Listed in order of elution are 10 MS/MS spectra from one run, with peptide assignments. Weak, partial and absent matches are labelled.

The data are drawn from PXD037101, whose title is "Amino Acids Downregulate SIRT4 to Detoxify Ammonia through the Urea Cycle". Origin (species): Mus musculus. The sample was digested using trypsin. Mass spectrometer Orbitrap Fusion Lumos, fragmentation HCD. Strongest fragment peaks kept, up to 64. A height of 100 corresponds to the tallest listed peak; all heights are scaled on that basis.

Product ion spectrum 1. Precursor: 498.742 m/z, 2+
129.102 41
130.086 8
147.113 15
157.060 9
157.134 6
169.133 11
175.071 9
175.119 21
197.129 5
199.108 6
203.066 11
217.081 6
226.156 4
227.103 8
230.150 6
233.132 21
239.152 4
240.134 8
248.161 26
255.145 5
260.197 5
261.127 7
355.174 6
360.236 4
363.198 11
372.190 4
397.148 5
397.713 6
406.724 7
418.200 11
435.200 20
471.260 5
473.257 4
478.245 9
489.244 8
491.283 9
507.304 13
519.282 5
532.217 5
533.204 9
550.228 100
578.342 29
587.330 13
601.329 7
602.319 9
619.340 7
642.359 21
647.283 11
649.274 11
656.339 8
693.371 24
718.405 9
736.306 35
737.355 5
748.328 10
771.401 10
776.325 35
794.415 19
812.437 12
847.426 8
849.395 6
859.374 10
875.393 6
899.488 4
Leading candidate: SDTDAFK(+57.02)R
Assignment confidence: high
Peaks accounted for:
175.071: a2
175.119: y1
203.066: b2
360.236: y2
397.713: y6²⁺
507.304: y3
578.342: y4
693.371: y5
794.415: y6

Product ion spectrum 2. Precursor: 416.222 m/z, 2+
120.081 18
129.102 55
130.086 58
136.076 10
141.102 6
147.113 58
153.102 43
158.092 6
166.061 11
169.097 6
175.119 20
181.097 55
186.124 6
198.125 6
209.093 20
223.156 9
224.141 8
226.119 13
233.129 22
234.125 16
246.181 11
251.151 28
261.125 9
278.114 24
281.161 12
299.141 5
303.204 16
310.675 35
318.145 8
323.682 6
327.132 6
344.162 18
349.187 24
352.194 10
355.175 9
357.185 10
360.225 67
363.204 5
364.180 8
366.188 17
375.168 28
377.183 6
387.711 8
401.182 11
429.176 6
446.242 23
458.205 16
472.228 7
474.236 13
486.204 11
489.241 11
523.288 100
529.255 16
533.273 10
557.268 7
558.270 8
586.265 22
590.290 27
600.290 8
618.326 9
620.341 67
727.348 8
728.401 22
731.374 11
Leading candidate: GAT(-18.01)PYGGVK
Assignment confidence: high
Peaks accounted for:
129.102: y1-H2O
130.086: y1-NH3
136.076: imm(Y)
147.113: y1
246.181: y2
278.114: internal-YGG
303.204: y3
310.675: y6²⁺
318.145: internal-PYG
344.162: internal-T(-18.01)PY
352.194: y7²⁺
360.225: y4
375.168: internal-PYGG
377.183: internal-YGGV
387.711: y8²⁺
401.182: internal-T(-18.01)PYG
474.236: internal-PYGGV
523.288: y5
558.270: a7
586.265: b7
620.341: y6

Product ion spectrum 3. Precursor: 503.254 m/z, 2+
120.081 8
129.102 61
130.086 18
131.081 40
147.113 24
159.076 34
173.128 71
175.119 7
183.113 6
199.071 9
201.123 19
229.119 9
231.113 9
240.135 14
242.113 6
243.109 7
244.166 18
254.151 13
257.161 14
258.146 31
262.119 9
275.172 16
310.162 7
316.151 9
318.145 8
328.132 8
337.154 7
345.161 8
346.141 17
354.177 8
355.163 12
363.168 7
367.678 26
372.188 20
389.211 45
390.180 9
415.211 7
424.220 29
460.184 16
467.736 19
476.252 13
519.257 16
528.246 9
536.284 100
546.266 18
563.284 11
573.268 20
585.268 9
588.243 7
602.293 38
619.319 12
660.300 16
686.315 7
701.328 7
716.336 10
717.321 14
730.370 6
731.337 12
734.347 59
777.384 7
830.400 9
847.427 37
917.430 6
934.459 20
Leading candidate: ASS(-18.01)ELFNQK
Assignment confidence: low
Other contenders: ASSE(-18.01)LFNQK (low)
Too few site-determining ions to place the modification firmly.
Peaks accounted for under the best match:
120.081: imm(F)
129.102: y1-H2O
130.086: y1-NH3
131.081: a2
147.113: y1
159.076: b2
199.071: internal-S(-18.01)E
243.109: internal-NQ
257.161: y2-H2O
258.146: y2-NH3
262.119: internal-FN
275.172: y2
372.188: y3-NH3
389.211: y3
390.180: internal-FNQ
415.211: y7-H2O²⁺
424.220: y7²⁺
467.736: y8²⁺
519.257: y4-NH3
536.284: y4
731.337: b7
830.400: y7-NH3
847.427: y7
917.430: y8-NH3
934.459: y8

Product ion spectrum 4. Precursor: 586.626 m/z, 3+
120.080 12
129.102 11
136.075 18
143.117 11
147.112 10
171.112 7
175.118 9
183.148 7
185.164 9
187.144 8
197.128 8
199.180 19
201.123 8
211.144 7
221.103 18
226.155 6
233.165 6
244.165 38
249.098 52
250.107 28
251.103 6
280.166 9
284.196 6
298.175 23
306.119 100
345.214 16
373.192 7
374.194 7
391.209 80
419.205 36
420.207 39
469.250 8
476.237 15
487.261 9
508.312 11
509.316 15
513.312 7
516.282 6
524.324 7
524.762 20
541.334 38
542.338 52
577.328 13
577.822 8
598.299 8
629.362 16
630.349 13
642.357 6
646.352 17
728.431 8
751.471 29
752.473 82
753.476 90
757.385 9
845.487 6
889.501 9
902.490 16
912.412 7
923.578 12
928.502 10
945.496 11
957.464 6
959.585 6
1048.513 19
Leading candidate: NYSVVFPH(+57.02)DEPLAGR
Assignment confidence: low
Peaks accounted for:
120.080: imm(F)
136.075: imm(Y)
175.118: y1
476.237: y8²⁺
513.312: y5
524.762: y9²⁺
598.299: y10²⁺
642.357: y6
757.385: y7
1048.513: y9

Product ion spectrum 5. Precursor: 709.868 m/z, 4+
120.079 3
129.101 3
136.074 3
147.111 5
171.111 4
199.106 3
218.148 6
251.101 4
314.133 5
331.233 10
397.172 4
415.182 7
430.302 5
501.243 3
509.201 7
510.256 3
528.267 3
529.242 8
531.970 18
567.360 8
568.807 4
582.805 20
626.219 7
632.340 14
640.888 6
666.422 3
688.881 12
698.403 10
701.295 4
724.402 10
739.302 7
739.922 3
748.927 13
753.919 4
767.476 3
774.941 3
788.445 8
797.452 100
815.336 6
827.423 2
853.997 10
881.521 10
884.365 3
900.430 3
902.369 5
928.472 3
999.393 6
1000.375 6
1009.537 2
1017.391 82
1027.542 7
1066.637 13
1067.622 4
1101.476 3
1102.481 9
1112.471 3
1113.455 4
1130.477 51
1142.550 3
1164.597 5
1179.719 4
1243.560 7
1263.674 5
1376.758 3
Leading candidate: DYLHGDNSDIIPTDTIK(+57.02)NTVHVLAK
Assignment confidence: high
Peaks accounted for:
129.101: y1-H2O
136.074: imm(Y)
147.111: y1
171.111: internal-PT-CO
199.106: internal-PT
218.148: y2
251.101: a2
314.133: internal-PTD
331.233: y3
415.182: internal-PTDT
430.302: y4
501.243: a4
509.201: b9²⁺
528.267: internal-PTDTI
529.242: b4
531.970: y14³⁺
567.360: y5
640.888: y11²⁺
666.422: y6
698.403: y12²⁺
701.295: b6
739.922: y13-H2O²⁺
748.927: y13²⁺
767.476: y7
788.445: y14-H2O²⁺
797.452: y14²⁺
815.336: b7
853.997: y15²⁺
881.521: y8
884.365: b8-H2O
902.369: b8
999.393: b9-H2O
1000.375: b9-NH3
1017.391: b9
1066.637: y9
1102.481: a10
1112.471: b10-H2O
1113.455: b10-NH3
1130.477: b10
1179.719: y10
1243.560: b11

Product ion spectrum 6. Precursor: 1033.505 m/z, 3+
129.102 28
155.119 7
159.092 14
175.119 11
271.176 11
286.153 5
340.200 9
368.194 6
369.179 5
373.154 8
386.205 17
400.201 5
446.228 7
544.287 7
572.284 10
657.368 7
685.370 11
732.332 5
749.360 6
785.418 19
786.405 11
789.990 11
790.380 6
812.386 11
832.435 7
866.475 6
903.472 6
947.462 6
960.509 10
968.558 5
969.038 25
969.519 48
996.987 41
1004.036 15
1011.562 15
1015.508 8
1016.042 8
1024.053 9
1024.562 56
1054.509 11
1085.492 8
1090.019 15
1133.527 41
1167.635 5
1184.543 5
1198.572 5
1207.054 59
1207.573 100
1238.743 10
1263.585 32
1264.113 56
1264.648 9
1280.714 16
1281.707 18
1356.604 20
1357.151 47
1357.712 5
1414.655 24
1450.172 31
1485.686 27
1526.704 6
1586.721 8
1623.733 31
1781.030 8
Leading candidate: KAADWLFSADVNRPPGSTVYTC(+57.02)MLNQR at M+1
Assignment confidence: very high
Peaks accounted for:
159.092: imm(W)
175.119: y1
271.176: b3
286.153: y2-NH3
368.194: b4-H2O
369.179: b4-NH3
386.205: b4
400.201: y3-NH3
544.287: a5
572.284: b5
657.368: a6
685.370: b6
786.405: b14²⁺
812.386: y14²⁺
832.435: b7
947.462: y16²⁺
996.987: y17²⁺
1054.509: y18²⁺
1085.492: y8
1090.019: y19²⁺
1133.527: y20²⁺
1184.543: y9
1198.572: y21-NH3²⁺
1207.054: y21²⁺
1526.704: y13
1623.733: y14

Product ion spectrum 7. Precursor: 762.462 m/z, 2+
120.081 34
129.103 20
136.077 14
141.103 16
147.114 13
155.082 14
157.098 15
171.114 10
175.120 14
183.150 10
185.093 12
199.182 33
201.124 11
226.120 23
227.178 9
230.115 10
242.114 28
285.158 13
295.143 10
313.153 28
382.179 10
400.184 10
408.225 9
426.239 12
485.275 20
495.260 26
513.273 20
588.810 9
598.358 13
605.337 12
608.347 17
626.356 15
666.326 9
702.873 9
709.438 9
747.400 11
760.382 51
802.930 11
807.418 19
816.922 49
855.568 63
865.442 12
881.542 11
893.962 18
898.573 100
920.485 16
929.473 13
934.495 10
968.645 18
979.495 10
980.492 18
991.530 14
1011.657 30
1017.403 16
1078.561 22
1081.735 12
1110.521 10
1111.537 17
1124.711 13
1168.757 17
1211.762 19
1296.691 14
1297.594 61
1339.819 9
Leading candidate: SPGASLLPVLTK(+43.01)AVK
Assignment confidence: high
Peaks accounted for:
129.103: y1-H2O
147.114: y1
157.098: a2
185.093: b2
226.120: internal-PGA
242.114: b3
285.158: a4
295.143: b4-H2O
313.153: b4
382.179: b5-H2O
400.184: b5
426.239: internal-PGASL
485.275: a6
495.260: b6-H2O
513.273: b6
598.358: a7
608.347: b7-H2O
626.356: b7
881.542: y8-NH3
898.573: y8
1011.657: y9
1211.762: y11
1339.819: y13

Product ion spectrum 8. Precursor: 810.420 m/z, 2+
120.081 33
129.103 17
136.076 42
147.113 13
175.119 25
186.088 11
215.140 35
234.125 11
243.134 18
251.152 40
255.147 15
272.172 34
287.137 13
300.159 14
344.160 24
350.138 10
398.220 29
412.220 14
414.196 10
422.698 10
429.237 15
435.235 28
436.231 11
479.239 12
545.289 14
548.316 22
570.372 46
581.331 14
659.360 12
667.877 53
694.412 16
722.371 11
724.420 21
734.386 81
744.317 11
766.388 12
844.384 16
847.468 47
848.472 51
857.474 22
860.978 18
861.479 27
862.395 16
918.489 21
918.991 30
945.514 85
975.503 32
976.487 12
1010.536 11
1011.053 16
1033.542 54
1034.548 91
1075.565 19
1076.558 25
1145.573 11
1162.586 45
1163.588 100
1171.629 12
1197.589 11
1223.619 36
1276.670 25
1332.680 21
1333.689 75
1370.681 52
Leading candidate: TGQGLEWIGEIYPR at M+1
Assignment confidence: high
Peaks accounted for:
136.076: imm(Y)
175.119: y1
255.147: y2-NH3
272.172: y2
287.137: b3
344.160: b4
435.235: y3
548.316: y4
659.360: y5-H2O
722.371: y12-NH3²⁺
734.386: y6
847.468: y7
848.472: y7 M+1
1033.542: y8
1034.548: y8 M+1
1145.573: y9-NH3
1162.586: y9
1163.588: y9 M+1
1332.680: y11
1333.689: y11 M+1

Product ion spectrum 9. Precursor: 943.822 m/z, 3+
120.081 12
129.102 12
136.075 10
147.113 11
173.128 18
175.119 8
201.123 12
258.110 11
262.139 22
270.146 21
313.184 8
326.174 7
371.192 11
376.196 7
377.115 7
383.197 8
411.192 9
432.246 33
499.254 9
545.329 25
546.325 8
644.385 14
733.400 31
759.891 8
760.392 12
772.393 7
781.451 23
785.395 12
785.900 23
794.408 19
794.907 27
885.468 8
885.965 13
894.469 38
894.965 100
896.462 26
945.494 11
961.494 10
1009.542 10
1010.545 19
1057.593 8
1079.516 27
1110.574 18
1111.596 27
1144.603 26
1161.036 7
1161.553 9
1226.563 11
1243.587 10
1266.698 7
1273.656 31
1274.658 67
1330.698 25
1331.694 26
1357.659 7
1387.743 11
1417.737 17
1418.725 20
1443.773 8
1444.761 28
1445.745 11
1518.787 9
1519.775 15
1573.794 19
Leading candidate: TVVTEAGNLLKDN(+0.98)ATQEEILHYLEK
Assignment confidence: very low
Other contenders: TVVTEAGNLLKDNATQ(+0.98)EEILHYLEK (very low)
Too few site-determining ions to place the modification firmly.
Peaks accounted for under the best match:
129.102: y1-H2O
136.075: imm(Y)
147.113: y1
173.128: a2
201.123: b2
885.468: b9

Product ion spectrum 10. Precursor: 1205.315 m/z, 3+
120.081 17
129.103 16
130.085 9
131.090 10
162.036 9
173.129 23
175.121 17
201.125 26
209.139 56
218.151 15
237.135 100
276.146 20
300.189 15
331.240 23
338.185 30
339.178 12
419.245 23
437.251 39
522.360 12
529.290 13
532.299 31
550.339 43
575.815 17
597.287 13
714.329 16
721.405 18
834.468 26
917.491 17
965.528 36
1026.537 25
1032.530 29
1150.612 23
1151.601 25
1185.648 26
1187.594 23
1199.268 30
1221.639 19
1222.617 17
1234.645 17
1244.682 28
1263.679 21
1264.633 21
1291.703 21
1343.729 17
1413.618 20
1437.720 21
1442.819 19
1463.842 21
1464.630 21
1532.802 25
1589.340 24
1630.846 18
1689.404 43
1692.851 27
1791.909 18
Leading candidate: HVTVIGGGLMGAGIAQ(+0.98)VAAATGHTVVLVDQTEDILAK
Assignment confidence: moderate
Peaks accounted for:
129.103: y1-H2O
130.085: y1-NH3
201.125: y2-NH3
209.139: a2
218.151: y2
237.135: b2
331.240: y3
338.185: b3
419.245: b4-H2O
437.251: b4
550.339: b5
575.815: b13²⁺
721.405: b8
834.468: b9
917.491: y8
965.528: b10
1026.537: y20²⁺
1032.530: y9
1150.612: b13
1185.648: b26²⁺
1244.682: y11
1263.679: b14
1291.703: b28²⁺
1343.729: y12
1442.819: y13
1532.802: y32²⁺
1589.340: y33²⁺
1689.404: y35²⁺